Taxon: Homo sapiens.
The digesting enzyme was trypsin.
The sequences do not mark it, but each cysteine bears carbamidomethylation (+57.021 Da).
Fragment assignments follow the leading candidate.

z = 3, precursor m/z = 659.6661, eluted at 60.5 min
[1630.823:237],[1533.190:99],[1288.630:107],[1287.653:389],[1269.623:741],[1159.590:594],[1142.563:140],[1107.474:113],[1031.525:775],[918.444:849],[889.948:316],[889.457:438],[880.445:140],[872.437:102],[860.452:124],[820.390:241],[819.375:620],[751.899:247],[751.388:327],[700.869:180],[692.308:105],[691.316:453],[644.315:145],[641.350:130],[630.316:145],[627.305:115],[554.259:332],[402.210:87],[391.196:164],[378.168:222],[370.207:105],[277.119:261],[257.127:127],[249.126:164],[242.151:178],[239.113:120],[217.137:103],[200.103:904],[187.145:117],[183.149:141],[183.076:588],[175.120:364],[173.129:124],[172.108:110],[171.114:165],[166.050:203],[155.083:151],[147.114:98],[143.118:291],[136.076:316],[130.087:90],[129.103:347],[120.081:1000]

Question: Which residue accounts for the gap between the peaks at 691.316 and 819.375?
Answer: The residue mass of glutamine (Q) is 128.059, which matches the gap of 128.059.

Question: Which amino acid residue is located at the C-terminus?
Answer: Arginine (R)

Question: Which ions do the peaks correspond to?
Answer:
  120.081 immonium F
  136.076 immonium Y
  172.108 a2
  175.120 y1
  183.076 b2-NH3
  200.103 b2
  242.151 int LQ
  249.126 int FE-CO
  257.127 int QQ
  277.119 int FE
  370.207 int LQQ
  378.168 int FET
  391.196 y3
  554.259 y4
  691.316 y5
  700.869 y11 2+
  751.388 y12 2+
  819.375 y6
  880.445 y14-H2O 2+
  889.457 y14 2+
  918.444 y7
  1031.525 y8
  1142.563 y9-NH3
  1159.590 y9
  1287.653 y10
  1630.823 y13

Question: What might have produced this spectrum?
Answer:
1. AQFETLQQLVQHYSER: firm, 99%

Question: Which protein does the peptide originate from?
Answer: Tyrosine-protein kinase Fyn (FYN, P06241), residues 219 to 234.

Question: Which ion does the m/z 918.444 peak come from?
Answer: The ion y7 accounts for m/z 918.444: the last 7 residues (VQHYSER), charge 1+.